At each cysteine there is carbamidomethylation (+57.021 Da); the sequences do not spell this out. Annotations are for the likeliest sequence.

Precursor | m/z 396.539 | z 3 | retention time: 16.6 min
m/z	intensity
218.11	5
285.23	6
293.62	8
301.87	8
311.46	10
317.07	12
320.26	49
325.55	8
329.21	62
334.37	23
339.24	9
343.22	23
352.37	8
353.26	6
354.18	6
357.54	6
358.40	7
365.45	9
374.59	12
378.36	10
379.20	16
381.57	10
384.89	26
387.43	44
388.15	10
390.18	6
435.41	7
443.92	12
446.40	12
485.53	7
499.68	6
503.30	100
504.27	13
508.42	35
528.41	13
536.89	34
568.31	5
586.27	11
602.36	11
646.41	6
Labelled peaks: 218.11 (y2), 293.62 (b5++), 301.87 (y6++), 317.07 (y3), 334.37 (b6-H2O++), 343.22 (b6++), 358.40 (y10+++), 443.92 (y8++), 446.40 (y4), 503.30 (y5), 504.27 (y5 isotope), 508.42 (y9++), 536.89 (y10++), 568.31 (b5-H2O), 586.27 (b5), 602.36 (y6)
Leading candidate: DGERQVGEVAK, 0.99
Elemental formula: C48H82N16O19
Theoretical neutral mass: 1186.5942 Da
Intensity explained: 48%
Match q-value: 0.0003

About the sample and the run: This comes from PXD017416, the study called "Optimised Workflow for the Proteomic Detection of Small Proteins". Species sampled: Bacillus subtilis subsp. subtilis str. 168. Sample details: strain: 168 trp+; material: cells; extract: Lys-C digest; method: LTQ Orbitrap Elite, CID. Fragmentation mode: CID. MS2 resolution: low (0.5 m/z tolerance).